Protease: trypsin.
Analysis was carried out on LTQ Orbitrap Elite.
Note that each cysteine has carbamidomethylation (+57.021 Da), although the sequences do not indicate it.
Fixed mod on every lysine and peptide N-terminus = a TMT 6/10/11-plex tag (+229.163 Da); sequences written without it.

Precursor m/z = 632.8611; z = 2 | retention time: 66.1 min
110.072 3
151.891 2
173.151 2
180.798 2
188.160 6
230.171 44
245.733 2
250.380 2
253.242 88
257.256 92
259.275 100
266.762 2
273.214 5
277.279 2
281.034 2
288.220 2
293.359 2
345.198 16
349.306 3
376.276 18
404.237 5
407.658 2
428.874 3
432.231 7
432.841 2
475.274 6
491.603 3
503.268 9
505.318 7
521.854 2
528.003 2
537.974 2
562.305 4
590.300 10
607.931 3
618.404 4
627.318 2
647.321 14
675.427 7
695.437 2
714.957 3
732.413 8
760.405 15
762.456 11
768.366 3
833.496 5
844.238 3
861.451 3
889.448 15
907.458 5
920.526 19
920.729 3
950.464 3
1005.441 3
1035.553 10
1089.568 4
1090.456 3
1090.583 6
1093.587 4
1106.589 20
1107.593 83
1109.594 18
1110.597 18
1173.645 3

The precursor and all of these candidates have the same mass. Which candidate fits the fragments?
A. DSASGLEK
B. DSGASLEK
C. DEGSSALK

A (DSASGLEK).

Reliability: 0.99
Explained peaks:
whole tag 230.17
b_1 345.20
y_1 376.28
a_2 404.24
b_2 432.23
a_3 475.27
b_3 503.27
y_2 505.32
a_4 562.31
b_4 590.30
y_3 618.40
b_5 647.32
y_4 675.43
a_6 732.41
b_6 760.41
y_5 762.46
y_6 833.50
a_7 861.45
b_7 889.45
y_7 920.53